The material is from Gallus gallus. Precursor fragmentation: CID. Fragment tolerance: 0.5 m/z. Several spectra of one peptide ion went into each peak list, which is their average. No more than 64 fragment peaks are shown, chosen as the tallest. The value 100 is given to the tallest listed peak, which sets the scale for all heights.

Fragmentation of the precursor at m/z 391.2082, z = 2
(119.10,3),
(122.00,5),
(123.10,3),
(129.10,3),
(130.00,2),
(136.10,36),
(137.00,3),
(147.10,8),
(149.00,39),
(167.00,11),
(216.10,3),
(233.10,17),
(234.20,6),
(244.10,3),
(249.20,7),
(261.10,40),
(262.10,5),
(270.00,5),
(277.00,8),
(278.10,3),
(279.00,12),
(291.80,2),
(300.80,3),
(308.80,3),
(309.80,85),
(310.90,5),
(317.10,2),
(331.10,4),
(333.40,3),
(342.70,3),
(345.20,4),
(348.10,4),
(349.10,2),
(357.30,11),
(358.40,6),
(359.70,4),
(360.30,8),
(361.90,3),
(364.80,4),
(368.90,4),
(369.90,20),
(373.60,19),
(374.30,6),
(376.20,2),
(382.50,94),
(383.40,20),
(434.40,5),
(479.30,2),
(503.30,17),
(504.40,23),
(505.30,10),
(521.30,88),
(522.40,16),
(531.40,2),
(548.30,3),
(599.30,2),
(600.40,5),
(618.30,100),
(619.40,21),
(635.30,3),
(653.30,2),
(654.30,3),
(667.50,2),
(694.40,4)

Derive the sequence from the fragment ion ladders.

Precursor (2+) at m/z 391.2082: neutral mass 780.402 Da.

y-ion series, C-terminus onward, starting at 19.018 (water plus a proton):
y1 147.10: +128.08 = K/Q
y 521.30: +374.20 = a stretch of undetermined residues
y 618.30: +97.00 = P
Step from the final y ion to the whole peptide (MH+): 163.11 = Y

Beginning at a proton (1.007), read the b ions from the N-terminus:
b2 261.10: +260.09 = possibly E + M, or F + L/I, or L/I + M(+15.99), or P + Y (order not shown)
b3 348.10: +87.00 = S
b5 548.30: +200.20 = possibly A + E, or C + P, or L/I + S, or T + V (order not shown)
b6 635.30: +87.00 = S
From: last b ion; to: whole peptide (MH+ - H2O); difference: 128.10 = K/Q

Putting the steps together: YPS[200.20]S(K/Q). This is not a full sequence.

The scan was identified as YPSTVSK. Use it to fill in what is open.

TV weighs 200.116, for the gap of 200.20.
Total: 780.402 Da calculated, 780.402 Da from the precursor.

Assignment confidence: 0.99
Annotation: 129.10 -> y1-H2O, 147.10 -> y1, 216.10 -> y2-H2O, 233.10 -> a2, 261.10 -> b2, 309.80 -> y6++, 348.10 -> b3, 382.50 -> parent-H2O++, 503.30 -> y5-H2O, 504.40 -> y5-NH3, 505.30 -> y5-NH3 isotope, 521.30 -> y5, 522.40 -> y5 isotope, 548.30 -> b5, 600.40 -> y6-H2O, 618.30 -> y6, 619.40 -> y6 isotope, 635.30 -> b6